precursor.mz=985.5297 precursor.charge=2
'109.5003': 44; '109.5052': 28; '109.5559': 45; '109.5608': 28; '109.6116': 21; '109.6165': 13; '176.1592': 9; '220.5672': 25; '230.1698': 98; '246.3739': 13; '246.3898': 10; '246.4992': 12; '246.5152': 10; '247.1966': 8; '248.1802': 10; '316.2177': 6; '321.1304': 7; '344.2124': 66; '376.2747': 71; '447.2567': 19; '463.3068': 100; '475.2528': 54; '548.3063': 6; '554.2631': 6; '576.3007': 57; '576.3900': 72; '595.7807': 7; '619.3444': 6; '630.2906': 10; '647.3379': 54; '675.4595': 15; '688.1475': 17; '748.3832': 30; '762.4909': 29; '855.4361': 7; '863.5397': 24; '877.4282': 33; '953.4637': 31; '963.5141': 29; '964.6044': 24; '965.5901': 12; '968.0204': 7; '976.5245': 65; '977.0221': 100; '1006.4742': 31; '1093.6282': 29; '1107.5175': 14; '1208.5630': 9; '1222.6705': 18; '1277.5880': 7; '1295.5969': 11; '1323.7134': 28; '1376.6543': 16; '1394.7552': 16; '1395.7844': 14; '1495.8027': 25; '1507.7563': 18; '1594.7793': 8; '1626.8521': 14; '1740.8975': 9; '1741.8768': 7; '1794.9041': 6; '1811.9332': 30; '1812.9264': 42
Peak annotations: 376.2747: y1+ +K[TMT6plex], 463.3068: y2+ +S, 576.3900: y3+ +I, 675.4595: y4+ +V, 762.4909: y5+ +S, 863.5397: y6+ +T, 1093.6282: y8+ +ET, 1222.6705: y9+ +E, 1323.7134: y10+ +T, 1394.7552: y11+ +A, 1495.8027: y12+ +T, 1626.8521: y13+ +M, 344.2124: b1+ +[TMT6plex]-N, 475.2528: b2+ +M, 576.3007: b3+ +T, 647.3379: b4+ +A, 748.3832: b5+ +T, 877.4282: b6+ +E, 1006.4742: b7+ +E, 1107.5175: b8+ +T, 1208.5630: b9+ +T, 1295.5969: b10+ +S, 1507.7563: b12+ +VI, 1594.7793: b13+ +S, 1277.5880: b10-H2O+, 1376.6543: b11-H2O+, 316.2177: a1+, 447.2567: a2+, 548.3063: a3+, 619.3444: a4+, 976.5245: p-H2O++, 977.0221: p-NH3++, 230.1698: whole tag
Ranking: {"[TMT6plex]-NMTATEETTSVISK[TMT6plex]": "high, 99%"}
Mass error: +0.3 ppm
Source protein: Chemotaxis protein (DQK91_20295, A0A6P1ZBX9)
Taxon: Oceanidesulfovibrio marinus
Observed mass: 1969.045 Da

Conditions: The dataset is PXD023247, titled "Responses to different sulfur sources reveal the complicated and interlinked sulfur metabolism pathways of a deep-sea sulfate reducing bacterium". organism=Oceanidesulfovibrio marinus. Sample conditions: run type: fraction series; strain: CS1; material: cells. Proteins were subjected to digestion with trypsin. Precursors were fragmented using HCD; instrument: Q Exactive Plus.